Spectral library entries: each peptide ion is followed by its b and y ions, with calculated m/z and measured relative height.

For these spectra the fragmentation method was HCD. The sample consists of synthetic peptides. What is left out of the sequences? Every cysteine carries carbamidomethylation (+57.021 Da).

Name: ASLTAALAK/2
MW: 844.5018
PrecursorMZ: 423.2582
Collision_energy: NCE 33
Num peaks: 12
147.113 38 y1
159.076 23 b2
218.150 40 y2
272.160 2 b3
331.234 24 y3
373.208 2 b4
402.271 23 y4
444.245 6 b5
473.308 39 y5
574.356 100 y6
687.440 30 y7
774.472 14 y8

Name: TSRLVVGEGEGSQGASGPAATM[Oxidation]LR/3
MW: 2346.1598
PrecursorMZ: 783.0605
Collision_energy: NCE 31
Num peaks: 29
175.119 27 y1
345.188 8 b3
388.210 68 y7^2+
416.721 16 y8^2+
458.272 12 b4
536.286 41 y4
557.341 49 b5
588.296 16 y12^2+
607.323 34 y5
656.409 76 b6
678.360 41 y6
679.339 37 b14^2+
713.430 14 b7
714.857 9 b15^2+
775.413 91 y7
832.435 81 y8
842.473 58 b8
899.495 27 b9
919.467 100 y9
990.504 28 y10
1028.537 41 b10
1047.525 57 y11
1085.559 30 b11
1172.591 27 b12
1175.584 16 y12
1300.649 17 b13
1357.671 10 b14
1428.708 12 b15
1572.761 8 b17

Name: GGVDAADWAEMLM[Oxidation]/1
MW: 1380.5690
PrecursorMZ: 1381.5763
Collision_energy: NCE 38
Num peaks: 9
166.053 100 y1
214.119 29 b3
279.137 88 y2
329.146 93 b4
400.183 58 b5
410.178 24 y3
471.220 34 b6
586.247 35 b7
772.326 13 b8

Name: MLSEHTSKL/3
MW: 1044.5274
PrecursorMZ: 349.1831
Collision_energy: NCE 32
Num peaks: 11
132.102 100 y1
245.132 12 b2
260.197 62 y2
293.171 69 y5^2+
347.229 42 y3
357.693 7 y6^2+
401.209 41 y7^2+
448.277 71 y4
585.336 63 y5
714.378 13 y6
801.410 68 y7

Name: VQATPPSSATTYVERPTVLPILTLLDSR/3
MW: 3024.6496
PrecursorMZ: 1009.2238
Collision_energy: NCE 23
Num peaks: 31
175.119 1 y1
228.134 51 b2
262.151 11 y2
299.171 27 b3
377.178 1 y3
400.219 38 b4
497.272 2 b5
514.311 1 y9^2+
681.357 1 b7
768.389 1 b8
797.488 1 y14^2+
817.478 1 y7
839.426 1 b9
862.009 1 y15^2+
911.543 1 y16^2+
943.486 1 b18^2+
993.075 1 y17^2+
1000.028 1 b19^2+
1027.615 2 y9
1043.599 1 y18^2+
1094.123 2 y19^2+
1129.641 2 y20^2+
1140.699 1 y10
1173.157 2 y21^2+
1216.673 2 y22^2+
1265.200 12 y23^2+
1313.726 100 y24^2+
1364.250 11 y25^2+
1382.760 1 b26^2+
1399.769 24 y26^2+
1437.868 1 y13

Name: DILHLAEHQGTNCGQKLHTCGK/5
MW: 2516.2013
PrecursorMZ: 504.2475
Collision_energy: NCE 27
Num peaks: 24
147.113 39 y1
229.118 100 b2
301.639 12 y5^2+
358.181 11 y6^2+
364.165 18 y3
396.859 25 y10^3+
422.229 15 y7^2+
465.213 32 y4
479.261 39 b4
486.258 32 y8^2+
487.563 48 y13^3+
497.233 59 b13^3+
514.769 75 y9^2+
529.275 17 b9^2+
530.249 55 y14^3+
575.935 24 y15^3+
594.784 39 y10^2+
608.309 20 b11^2+
639.320 31 b17^3+
642.628 32 y17^3+
665.331 51 b12^2+
680.323 67 y18^3+
730.840 40 y13^2+
792.425 25 b7